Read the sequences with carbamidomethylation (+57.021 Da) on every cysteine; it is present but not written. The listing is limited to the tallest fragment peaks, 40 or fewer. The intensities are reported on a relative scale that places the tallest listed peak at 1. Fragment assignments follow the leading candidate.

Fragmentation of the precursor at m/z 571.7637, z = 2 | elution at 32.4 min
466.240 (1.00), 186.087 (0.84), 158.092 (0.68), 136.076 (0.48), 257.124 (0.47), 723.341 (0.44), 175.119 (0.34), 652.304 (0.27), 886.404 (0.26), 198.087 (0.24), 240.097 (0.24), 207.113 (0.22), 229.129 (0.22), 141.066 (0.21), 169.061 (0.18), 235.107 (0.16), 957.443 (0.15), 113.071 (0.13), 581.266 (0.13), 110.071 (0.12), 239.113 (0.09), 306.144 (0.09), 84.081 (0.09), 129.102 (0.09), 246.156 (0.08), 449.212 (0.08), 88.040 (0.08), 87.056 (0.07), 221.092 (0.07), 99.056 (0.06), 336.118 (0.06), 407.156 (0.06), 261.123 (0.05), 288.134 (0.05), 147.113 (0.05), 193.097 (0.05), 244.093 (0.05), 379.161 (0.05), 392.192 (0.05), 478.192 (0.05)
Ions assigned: 175.119 [y1]; 246.156 [y2]; 466.240 [y4]; 581.266 [y5]; 652.304 [y6]; 723.341 [y7]; 886.404 [y8]; 957.443 [y9]; 186.087 [b2]; 257.124 [b3]; 392.192 [y3-17]; 449.212 [y4-17]; 169.061 [b2-17]; 239.113 [b3-18]; 240.097 [b3-17]; 87.056 [a1]; 158.092 [a2]; 229.129 [a3]; 193.097 [GY-28 internal]; 207.113 [AY-28 internal]; 221.092 [GY internal]; 235.107 [AY internal]; 244.093 [ADG internal]; 306.144 [AAY internal]; 336.118 [DGY internal]; 407.156 [ADGY internal]; 88.040 [imm(D)]; 136.076 [imm(Y)]
What it could be:
  NAAYAADGYAR [almost certain]
Modifications: none | Calculated mass: 1141.5152 Da | Precursor error: -2.1 ppm | Termini: one end was not made by the enzyme

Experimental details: Sample from Saccharomyces cerevisiae. Cells lysed by sonication in ProteaseMAX, reduced, alkylated, trypsin digested, desalted on Oasis HLB. Nano LC C18 (120 min gradient) on Q Exactive HF, DDA top 15. Sample conditions: medium: YPD. Enzyme used for proteolysis: trypsin. Acquired on Q Exactive HF.